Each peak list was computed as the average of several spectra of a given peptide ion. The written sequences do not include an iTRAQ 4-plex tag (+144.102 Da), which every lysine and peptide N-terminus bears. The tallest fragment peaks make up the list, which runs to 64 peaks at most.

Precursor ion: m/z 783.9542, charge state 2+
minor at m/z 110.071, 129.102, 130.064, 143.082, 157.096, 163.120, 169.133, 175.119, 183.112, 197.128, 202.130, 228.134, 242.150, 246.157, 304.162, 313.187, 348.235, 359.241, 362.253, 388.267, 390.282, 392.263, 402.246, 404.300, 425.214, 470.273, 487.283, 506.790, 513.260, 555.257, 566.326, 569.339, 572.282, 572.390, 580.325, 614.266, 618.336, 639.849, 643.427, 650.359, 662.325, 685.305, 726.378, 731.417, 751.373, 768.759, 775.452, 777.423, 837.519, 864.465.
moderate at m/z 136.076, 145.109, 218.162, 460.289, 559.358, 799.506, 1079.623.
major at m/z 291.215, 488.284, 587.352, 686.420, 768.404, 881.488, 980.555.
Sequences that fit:
- TLEVVLPVFSYR (confidence 0.99)
Monoisotopic mass: 1565.8939 Da
Cleavages seen: 9 of 11
Order not shown by the fragments: P7-V8, S10-Y11
Annotated peaks:
175.119: y1
425.214: y3
572.282: y4
768.404: y6
881.488: y7
980.555: y8
1079.623: y9
246.157: b1
359.241: b2
488.284: b3
587.352: b4
686.420: b5
799.506: b6
555.257: y4-NH3
751.373: y6-NH3
864.465: y7-NH3
470.273: b3-H2O
569.339: b4-H2O
218.162: a1
460.289: a3
559.358: a4
169.133: internal PV-CO
197.128: internal PV
136.076: immonium Y
145.109: cleaved tag

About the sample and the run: Species of origin: Plasmodium falciparum. Precursors were fragmented using HCD.